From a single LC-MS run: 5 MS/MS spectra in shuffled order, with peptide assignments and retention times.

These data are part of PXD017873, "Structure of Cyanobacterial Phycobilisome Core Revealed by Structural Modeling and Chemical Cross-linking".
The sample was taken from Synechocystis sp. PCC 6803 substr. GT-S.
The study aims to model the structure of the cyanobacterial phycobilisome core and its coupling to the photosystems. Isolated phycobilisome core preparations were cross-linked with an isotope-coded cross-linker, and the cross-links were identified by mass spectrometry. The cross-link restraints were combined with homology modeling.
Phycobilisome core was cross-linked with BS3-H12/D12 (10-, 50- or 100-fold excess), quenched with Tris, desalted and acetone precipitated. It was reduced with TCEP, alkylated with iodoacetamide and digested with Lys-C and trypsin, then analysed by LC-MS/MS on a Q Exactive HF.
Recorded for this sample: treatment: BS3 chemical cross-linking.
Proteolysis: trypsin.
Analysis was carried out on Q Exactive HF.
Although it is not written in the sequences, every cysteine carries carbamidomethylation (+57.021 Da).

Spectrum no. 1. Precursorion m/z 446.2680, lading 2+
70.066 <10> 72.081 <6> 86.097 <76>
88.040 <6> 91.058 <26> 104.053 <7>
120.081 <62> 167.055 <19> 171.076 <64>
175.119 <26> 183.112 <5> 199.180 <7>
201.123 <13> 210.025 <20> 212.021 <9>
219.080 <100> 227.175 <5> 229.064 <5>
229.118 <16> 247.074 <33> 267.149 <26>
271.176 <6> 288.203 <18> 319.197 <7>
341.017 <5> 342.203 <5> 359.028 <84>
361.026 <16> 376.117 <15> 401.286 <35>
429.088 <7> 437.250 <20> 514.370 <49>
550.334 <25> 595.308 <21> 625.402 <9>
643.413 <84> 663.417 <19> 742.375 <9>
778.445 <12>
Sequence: LDIIVYR
How sure: 99%
Marked peaks:
m/z 86.097: imm. L/I
m/z 175.119: y1
m/z 550.334: y4
m/z 437.250: y3
m/z 663.417: y5
m/z 229.118: b2
m/z 201.123: a2
m/z 778.445: y6
m/z 88.040: imm. D
m/z 72.081: imm. V
m/z 342.203: b3
Probable second peptide in the scan: DMEIILR (2+, m/z 445.24): b2 247.074, y2 288.203, b3 376.117, y3 401.286, y4 514.370, y5 643.413
RT: 49.6 min

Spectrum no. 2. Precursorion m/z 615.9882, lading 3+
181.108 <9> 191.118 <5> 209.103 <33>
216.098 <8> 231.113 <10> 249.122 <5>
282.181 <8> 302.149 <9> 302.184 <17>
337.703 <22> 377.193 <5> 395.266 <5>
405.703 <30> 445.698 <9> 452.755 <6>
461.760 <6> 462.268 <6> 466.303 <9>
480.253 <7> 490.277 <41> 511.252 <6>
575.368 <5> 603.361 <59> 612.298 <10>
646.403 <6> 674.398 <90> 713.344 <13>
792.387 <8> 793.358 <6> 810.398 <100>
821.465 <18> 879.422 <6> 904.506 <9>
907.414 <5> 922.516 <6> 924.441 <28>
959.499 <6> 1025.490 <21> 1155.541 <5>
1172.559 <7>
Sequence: HAPALLAFTNPTTNSYK
How sure: 99%
Marked peaks:
m/z 810.398: y7
m/z 674.398: b7
m/z 603.361: b6
m/z 490.277: b5
m/z 209.103: b2
m/z 405.703: y7++
m/z 924.441: y8
m/z 337.703: b7++
m/z 1025.490: y9
m/z 821.465: b8
m/z 302.184: b6++
m/z 713.344: y6
m/z 612.298: y5
m/z 231.113: internal FT-H2O
m/z 181.108: a2
m/z 466.303: internal PALLA
m/z 904.506: b9-H2O
m/z 216.098: internal TN
m/z 282.181: internal PAL
m/z 792.387: y7-H2O
m/z 1172.559: y10
m/z 452.755: b9-H2O++
m/z 511.252: y4
m/z 646.403: a7
m/z 461.760: b9++
m/z 922.516: b9
m/z 1155.541: y10-NH3
m/z 377.193: b4
m/z 249.122: internal FT
m/z 575.368: a6
m/z 395.266: internal PALL
m/z 907.414: y8-NH3
RT: 53.6 min

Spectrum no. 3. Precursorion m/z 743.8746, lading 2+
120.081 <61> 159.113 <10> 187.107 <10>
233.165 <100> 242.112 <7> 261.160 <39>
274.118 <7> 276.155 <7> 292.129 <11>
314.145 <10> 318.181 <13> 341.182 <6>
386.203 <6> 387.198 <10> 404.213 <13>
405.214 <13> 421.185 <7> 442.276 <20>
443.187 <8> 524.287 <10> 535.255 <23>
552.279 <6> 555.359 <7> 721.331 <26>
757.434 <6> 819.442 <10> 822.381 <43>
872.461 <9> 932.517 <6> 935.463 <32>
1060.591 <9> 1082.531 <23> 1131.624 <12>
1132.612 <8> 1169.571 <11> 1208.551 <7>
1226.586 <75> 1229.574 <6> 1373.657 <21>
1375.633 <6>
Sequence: IFGSFLTWMQEK
How sure: 99%
Marked peaks:
m/z 233.165: a2
m/z 1226.586: y10
m/z 120.081: imm. F
m/z 822.381: y6
m/z 261.160: b2
m/z 935.463: y7
m/z 721.331: y5
m/z 1082.531: y8
m/z 535.255: y4
m/z 1373.657: y11
m/z 405.214: b4
m/z 318.181: b3
m/z 404.213: y3
m/z 1169.571: y9
m/z 292.129: internal FGS
m/z 524.287: a5
m/z 276.155: y2
m/z 274.118: internal FGS-H2O
m/z 386.203: y3-H2O
m/z 552.279: b5
RT: 78.9 min

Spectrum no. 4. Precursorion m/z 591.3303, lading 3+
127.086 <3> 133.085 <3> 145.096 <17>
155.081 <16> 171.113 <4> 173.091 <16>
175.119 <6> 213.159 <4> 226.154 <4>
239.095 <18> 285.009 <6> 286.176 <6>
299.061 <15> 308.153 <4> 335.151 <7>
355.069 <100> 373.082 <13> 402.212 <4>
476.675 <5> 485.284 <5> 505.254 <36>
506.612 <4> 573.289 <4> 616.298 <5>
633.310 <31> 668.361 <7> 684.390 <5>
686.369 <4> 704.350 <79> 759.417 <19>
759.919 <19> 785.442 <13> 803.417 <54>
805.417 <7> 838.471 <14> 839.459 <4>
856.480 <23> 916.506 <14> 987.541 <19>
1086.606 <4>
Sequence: TAIAESLVAIVAQGLCR
How sure: 99%
Marked peaks:
m/z 704.350: y6
m/z 803.417: y7
m/z 505.254: y4
m/z 633.310: y5
m/z 856.480: b9
m/z 987.541: y9
m/z 145.096: a2
m/z 155.081: b2-H2O
m/z 173.091: b2
m/z 916.506: y8
m/z 838.471: b9-H2O
m/z 785.442: b8
m/z 668.361: b7-H2O
m/z 335.151: y2
m/z 286.176: b3
m/z 175.119: y1
m/z 686.369: b7
m/z 171.113: internal VA
m/z 1086.606: y10
m/z 213.159: internal LV
m/z 402.212: y7++
m/z 573.289: b6
RT: 87.2 min

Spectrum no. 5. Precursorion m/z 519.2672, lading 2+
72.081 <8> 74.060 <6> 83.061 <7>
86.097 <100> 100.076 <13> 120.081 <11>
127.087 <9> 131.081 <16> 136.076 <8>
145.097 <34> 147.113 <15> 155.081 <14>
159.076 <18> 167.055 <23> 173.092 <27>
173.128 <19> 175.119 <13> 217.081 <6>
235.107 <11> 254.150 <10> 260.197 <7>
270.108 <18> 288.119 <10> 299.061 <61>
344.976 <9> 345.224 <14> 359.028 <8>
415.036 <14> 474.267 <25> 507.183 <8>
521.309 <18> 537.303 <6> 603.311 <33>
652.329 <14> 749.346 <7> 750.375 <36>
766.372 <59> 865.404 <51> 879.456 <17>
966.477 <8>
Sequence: ASINDNYLK
How sure: 99%
Marked peaks:
m/z 86.097: imm. L/I
m/z 766.372: y6
m/z 159.076: b2
m/z 879.456: y7
m/z 131.081: a2
m/z 147.113: y1
m/z 652.329: y5
m/z 254.150: b3-H2O
m/z 136.076: imm. Y
m/z 507.183: internal NDNY
m/z 260.197: y2
m/z 749.346: y6-NH3
m/z 537.303: y4
RT: 34.2 min